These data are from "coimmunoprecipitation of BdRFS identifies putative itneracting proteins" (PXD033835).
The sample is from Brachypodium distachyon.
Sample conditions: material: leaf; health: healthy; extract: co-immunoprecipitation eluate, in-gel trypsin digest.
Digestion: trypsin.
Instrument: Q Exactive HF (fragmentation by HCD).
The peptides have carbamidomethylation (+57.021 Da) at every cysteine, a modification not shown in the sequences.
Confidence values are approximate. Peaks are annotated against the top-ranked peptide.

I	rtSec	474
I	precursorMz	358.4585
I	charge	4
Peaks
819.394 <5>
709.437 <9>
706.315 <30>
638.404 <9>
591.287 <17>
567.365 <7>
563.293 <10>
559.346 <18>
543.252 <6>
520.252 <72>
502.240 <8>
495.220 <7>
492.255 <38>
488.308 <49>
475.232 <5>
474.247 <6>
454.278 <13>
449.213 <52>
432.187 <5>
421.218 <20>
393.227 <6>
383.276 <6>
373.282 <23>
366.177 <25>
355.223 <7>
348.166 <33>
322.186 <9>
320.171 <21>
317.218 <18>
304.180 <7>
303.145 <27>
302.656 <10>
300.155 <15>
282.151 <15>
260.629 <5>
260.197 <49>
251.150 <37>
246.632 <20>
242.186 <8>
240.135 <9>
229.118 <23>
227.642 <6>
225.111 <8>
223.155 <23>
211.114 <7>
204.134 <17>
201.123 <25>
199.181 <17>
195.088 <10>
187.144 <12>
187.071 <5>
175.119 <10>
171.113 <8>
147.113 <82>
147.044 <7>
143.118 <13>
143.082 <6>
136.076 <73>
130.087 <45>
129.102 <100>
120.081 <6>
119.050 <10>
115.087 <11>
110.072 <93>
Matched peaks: 110.072 Imm-H | 129.102 y1-H2O | 130.087 y1-NH3 | 147.113 y1 | 204.134 y2 | 223.155 a2 | 227.642 y4++ | 251.150 b2 | 317.218 y3 | 322.186 internal ALH | 348.166 b3-H2O | 355.223 y7++ | 366.177 b3 | 393.227 internal AALH | 454.278 y4 | 495.220 b4 | 567.365 y5 | 638.404 y6 | 709.437 y7
Candidate: HLDEKVAALHLGK
Confidence: 0.99
Other possibilities: none close
Precursor error: +0.5 ppm | Protein's organism: Brachypodium distachyon | Measured neutral mass: 1429.805 Da